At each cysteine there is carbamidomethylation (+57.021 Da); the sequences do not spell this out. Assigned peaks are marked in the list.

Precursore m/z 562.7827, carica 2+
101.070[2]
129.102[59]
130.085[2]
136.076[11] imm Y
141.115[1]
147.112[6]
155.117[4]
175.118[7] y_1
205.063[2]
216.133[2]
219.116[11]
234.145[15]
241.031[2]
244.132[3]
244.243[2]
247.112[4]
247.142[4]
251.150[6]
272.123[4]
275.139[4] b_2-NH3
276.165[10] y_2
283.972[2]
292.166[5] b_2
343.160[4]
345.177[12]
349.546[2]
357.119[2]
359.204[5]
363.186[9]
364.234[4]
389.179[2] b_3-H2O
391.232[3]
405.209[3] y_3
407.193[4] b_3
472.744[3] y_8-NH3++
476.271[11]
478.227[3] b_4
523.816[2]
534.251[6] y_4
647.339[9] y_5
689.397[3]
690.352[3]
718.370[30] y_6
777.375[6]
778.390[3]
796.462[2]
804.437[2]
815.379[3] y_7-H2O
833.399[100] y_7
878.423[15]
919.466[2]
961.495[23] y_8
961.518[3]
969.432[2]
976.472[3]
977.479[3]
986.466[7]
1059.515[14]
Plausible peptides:
  YKDALEETR - 0.99
Molecular formula: C48H77N13O18
Calculated monoisotopic mass: 1123.5510 Da
Error: -0.1 ppm
Intensity explained: 46%
Bonds covered: 8 of 8
Measured neutral mass: 1123.551 Da

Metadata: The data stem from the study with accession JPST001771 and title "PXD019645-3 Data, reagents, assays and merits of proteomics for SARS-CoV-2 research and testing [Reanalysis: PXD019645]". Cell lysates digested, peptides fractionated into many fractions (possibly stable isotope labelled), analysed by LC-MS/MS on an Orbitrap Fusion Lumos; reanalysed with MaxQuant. Sample details: material: cells. The protease here was trypsin. These spectra were measured on Orbitrap Fusion Lumos.